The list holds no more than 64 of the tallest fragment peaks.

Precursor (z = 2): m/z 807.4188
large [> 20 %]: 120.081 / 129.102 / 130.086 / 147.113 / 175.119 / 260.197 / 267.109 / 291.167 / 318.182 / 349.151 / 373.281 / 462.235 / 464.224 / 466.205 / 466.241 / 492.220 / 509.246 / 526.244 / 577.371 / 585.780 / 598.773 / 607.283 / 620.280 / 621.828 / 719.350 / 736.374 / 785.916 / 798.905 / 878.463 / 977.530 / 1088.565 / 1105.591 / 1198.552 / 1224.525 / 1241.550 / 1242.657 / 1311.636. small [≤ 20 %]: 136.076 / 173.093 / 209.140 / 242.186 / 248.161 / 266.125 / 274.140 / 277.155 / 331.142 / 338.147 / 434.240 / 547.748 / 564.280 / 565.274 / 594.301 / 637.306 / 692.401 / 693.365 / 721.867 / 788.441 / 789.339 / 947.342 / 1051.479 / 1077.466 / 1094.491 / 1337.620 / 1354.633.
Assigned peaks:
- 147.113: y1 +K
- 260.197: y2 +L
- 373.281: y3 +L
- 577.371: y5 +GF
- 692.401: y6 +D
- 878.463: y8 +GE
- 977.530: y9 +V
- 1105.591: y10 +Q
- 1242.657: y11 +H
- 621.828: y11^2+
- 721.867: y13^2+ +AE
- 509.246: b4
- 637.306: b5 +Q
- 736.374: b6 +V
- 1094.491: b10
- 547.748: b10^2+
- 1241.550: b11 +F
- 1354.633: b12 +L
- 129.102: y1-18
- 130.086: y1-17
- 242.186: y2-18
- 1088.565: y10-17
- 492.220: b4-17
- 620.280: b5-17
- 719.350: b6-17
- 1077.466: b10-17
- 1224.525: b11-17
- 1337.620: b12-17
- 798.905: p-17^2+
- 266.125: int HQ
- 267.109: int EH
- 318.182: int GFL
- 338.147: int AEH
- 466.205: int AEHQ
- 120.081: imm. F
Top hit: (+43.01)-KAEHQVGEDGFLLK
Confidence: high
Modifications: carbamylation on the N-terminus
Elemental formula: C71H112N20O23
Explained intensity: 64%
Bond coverage: 11 of 13
Observed mass: 1612.823 Da

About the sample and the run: Source species: Homo sapiens. Conditions of this sample: clinical group: histologically normal; time: adult; material: CD4+ T cells; extract: basic reversed-phase peptide fractionation; method: basic reversed-phase fractionation, LTQ Orbitrap Elite; fraction: 15. enzyme=trypsin. Method used for fragmentation: HCD.